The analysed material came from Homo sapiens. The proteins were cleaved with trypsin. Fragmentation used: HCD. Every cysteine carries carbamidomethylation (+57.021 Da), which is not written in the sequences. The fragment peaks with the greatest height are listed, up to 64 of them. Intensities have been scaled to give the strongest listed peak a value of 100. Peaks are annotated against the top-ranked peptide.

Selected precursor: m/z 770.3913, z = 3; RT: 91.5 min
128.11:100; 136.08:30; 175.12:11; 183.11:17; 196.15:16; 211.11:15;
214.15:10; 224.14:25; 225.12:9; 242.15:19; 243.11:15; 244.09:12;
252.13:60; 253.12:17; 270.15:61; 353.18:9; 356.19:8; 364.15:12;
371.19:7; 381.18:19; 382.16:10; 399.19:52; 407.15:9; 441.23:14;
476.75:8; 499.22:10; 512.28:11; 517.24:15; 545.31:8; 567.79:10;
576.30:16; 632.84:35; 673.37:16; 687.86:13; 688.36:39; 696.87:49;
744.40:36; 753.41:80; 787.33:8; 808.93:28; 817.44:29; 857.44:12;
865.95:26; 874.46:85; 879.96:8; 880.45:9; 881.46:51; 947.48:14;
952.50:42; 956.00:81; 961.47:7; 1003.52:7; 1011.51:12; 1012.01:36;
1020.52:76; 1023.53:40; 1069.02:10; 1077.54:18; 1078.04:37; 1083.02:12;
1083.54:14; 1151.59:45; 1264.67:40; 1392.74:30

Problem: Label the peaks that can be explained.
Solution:
mz,ion
128.11,a1+
874.46,y15++
956.00,y16++
753.41,y13++
1020.52,y17++
270.15,b2+
252.13,b2-H2O+
399.19,b3+
881.46,y7+
696.87,y12++
1151.59,y10+
952.50,y8+
1023.53,y9+
1264.67,y11+
688.36,y12-NH3++
1078.04,y18++ M+1
1012.01,y17-NH3++
744.40,y6+
632.84,y11++
136.08,immonium Y
1392.74,y12+
817.44,y14++
808.93,y14-NH3++
865.95,y15-NH3++
242.15,a2+
381.18,b3-H2O+
1077.54,y18++
253.12,b2-NH3+
576.30,y10++
673.37,y5+
243.11,internal-NQ
441.23,y7++
947.48,y16-NH3++
687.86,y12-H2O++
1011.51,y17-H2O++
244.09,internal-NE
175.12,y1+
567.79,y10-NH3++
382.16,b3-NH3+
1069.02,y18-NH3++
407.15,internal-NEY
787.33,b6-NH3+
476.75,y8++
545.31,y4+
356.19,internal-NQL
371.19,a3+

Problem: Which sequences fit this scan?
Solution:
1) (ac)-LNEYNQLQLQAAHAQEQIR, near certain, 99%